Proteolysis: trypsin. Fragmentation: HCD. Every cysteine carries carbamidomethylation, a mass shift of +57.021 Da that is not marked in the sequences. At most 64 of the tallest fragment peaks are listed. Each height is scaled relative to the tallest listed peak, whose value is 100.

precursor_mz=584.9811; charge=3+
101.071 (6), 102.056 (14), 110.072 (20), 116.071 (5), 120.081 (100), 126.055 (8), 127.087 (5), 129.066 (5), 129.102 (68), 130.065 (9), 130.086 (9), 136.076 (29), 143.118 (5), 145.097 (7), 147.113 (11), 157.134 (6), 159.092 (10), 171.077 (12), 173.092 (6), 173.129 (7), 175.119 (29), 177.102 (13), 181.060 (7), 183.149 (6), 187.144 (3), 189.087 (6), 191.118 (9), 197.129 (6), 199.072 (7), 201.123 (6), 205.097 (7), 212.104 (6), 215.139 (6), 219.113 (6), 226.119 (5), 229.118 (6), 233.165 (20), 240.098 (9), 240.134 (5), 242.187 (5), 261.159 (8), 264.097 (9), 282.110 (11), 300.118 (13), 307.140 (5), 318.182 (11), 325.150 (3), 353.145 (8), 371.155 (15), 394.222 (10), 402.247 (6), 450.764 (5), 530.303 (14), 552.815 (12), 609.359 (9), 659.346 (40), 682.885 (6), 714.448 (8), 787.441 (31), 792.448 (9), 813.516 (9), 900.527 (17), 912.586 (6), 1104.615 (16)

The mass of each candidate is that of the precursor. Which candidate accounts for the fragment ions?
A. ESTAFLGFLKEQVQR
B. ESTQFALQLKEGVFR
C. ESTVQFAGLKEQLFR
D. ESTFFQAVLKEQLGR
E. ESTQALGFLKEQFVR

The peptide is ESTAFLGFLKEQVQR (A).

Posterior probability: 99%
Fragment ions: [(175.12, "y1+"), (402.25, "y3+"), (530.30, "y4+"), (659.35, "y5+"), (787.44, "y6+"), (394.22, "y6++"), (900.53, "y7+"), (450.76, "y7++"), (1104.62, "y9+"), (552.82, "y9++"), (609.36, "y10++"), (682.89, "y11++"), (199.07, "b2-H2O+"), (300.12, "b3-H2O+"), (371.16, "b4-H2O+"), (102.06, "a1+"), (189.09, "a2+"), (145.10, "TA-CO internal"), (173.09, "TA internal"), (177.10, "GF-CO internal"), (191.12, "AF-CO internal"), (205.10, "GF internal"), (219.11, "AF internal"), (233.17, "FL-CO internal"), (242.19, "LK internal"), (261.16, "FL internal"), (318.18, "FLG internal"), (101.07, "immonium Q"), (120.08, "immonium F")]